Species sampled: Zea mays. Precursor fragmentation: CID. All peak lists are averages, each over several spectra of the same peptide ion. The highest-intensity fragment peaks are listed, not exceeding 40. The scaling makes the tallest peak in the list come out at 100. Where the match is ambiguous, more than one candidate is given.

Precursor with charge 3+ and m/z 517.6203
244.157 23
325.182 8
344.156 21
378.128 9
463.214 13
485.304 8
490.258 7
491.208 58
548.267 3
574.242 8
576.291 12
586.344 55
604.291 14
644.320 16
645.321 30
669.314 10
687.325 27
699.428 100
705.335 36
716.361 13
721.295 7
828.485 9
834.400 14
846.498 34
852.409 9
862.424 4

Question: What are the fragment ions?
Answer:
244.16 y2+ +PK
485.30 y4+ +QL
586.34 y5+ +T
699.43 y6+ +L
846.50 y7+ +F
491.21 b4+
604.29 b5+ +I
705.34 b6+ +T
852.41 b7+ +F
828.49 y7-H2O+
344.16 b3-H2O+
687.33 b6-H2O+
834.40 b7-H2O+
463.21 a4+
576.29 a5+
490.26 internal FLTQ

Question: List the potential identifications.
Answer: PTYEITFLTQLPK
Confidence: 0.99

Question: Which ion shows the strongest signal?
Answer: m/z 699.428 is assigned as y6+, that is, the last 6 residues (LTQLPK), charge 1+.

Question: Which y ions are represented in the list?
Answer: y2, y4, y5, y6 and y7.

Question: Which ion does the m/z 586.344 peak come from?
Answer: The peak at m/z 586.344 belongs to y5+, i.e. the last 5 residues (TQLPK), charge 1+.